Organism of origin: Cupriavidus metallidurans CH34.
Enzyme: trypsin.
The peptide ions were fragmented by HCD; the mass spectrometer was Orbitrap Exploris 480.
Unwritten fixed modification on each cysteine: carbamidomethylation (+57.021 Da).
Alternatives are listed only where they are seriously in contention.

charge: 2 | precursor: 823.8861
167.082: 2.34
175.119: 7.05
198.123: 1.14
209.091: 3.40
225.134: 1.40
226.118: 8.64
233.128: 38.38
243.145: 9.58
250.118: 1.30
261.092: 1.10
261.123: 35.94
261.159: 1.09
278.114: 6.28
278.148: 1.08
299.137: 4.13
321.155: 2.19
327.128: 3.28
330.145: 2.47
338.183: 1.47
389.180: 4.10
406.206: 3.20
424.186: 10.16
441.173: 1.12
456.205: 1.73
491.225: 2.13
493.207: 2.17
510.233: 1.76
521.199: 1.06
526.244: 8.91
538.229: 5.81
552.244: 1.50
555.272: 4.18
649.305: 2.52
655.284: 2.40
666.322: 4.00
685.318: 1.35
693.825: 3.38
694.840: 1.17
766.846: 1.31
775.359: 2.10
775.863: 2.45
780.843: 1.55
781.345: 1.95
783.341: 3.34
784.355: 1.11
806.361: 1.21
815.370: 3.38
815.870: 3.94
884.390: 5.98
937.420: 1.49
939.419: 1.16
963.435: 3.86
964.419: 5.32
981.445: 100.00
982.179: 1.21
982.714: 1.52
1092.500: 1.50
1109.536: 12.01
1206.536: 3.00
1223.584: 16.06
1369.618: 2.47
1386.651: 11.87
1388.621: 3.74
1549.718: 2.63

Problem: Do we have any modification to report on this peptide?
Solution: None to report.

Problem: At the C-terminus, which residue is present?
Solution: Arginine, written R.

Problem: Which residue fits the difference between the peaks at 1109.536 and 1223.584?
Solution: A residue mass of 114.043, that of asparagine (N), matches the observed gap of 114.048.

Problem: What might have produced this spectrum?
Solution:
* PYYNKPTQEGMYR [99%]

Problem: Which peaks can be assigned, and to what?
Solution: y1 (175.12), a2 (233.13), internal NK (243.15), internal YN-CO (250.12), b2 (261.12), internal YN (278.11), y2-NH3 (321.16), y2 (338.18), internal YNK (406.21), b3 (424.19), internal PTQE (456.21), y8++ (491.23), a4 (510.23), b4-NH3 (521.20), y4 (526.24), b4 (538.23), y9++ (555.27), y5 (655.28), b5 (666.32), y11-NH3++ (685.32), y11++ (693.83), y12-NH3++ (766.85), y12++ (775.36), y12++ 13C (775.86), y6 (783.34), precursor-NH3++ (815.37), precursor-NH3++ 13C (815.87), y7 (884.39), y8-H2O (963.44), y8-NH3 (964.42), y8 (981.45), y9 (1109.54), y10 (1223.58), y11-NH3 (1369.62), y11 (1386.65), y12 (1549.72)

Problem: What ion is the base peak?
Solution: The signal at m/z 981.445 is annotated y8: the last 8 residues (PTQEGMYR), charge 1+.

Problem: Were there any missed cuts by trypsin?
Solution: Zero missed sites.